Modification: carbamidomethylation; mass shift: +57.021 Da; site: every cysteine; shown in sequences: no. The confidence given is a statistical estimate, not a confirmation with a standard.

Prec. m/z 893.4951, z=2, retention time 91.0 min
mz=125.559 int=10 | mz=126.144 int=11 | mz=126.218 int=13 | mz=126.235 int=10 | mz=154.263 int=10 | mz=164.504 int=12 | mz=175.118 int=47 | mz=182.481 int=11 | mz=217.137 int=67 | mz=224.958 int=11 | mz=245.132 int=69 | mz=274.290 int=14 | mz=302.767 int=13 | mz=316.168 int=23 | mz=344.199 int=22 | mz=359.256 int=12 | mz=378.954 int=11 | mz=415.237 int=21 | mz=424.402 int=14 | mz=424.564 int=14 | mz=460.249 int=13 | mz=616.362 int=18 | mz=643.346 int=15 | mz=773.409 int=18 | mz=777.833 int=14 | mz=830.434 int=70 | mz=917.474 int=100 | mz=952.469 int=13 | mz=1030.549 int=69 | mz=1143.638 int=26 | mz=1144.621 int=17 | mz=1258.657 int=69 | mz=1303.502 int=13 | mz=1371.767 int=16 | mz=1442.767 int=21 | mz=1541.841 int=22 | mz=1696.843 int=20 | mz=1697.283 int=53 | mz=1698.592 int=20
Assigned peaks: 175.118: y1 | 460.249: y4 | 773.409: y7 | 830.434: y8 | 917.474: y9 | 1030.549: y10 | 1143.638: y11 | 1258.657: y12 | 1442.767: y14 | 1541.841: y15 | 245.132: b2 | 344.199: b3 | 415.237: b4 | 643.346: b6 | 217.137: a2
What it could be:
1) MIVALDLLSGLAEGLDR (confident)
Mods: none; Molecular formula: C78H136N20O25S; Bonds covered: 11 of 16; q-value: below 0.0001; Taxon: Drosophila melanogaster; Precursor neutral mass: 1784.976 Da; Order not shown by the fragments: M1-I2, L11-E13, G14-D16

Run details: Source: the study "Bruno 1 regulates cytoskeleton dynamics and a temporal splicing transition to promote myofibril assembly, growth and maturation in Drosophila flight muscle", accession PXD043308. The sample derives from Drosophila melanogaster. Sample details: material: flight muscle. Protease used: trypsin. Mass spectrometer Q Exactive HF, fragmentation HCD.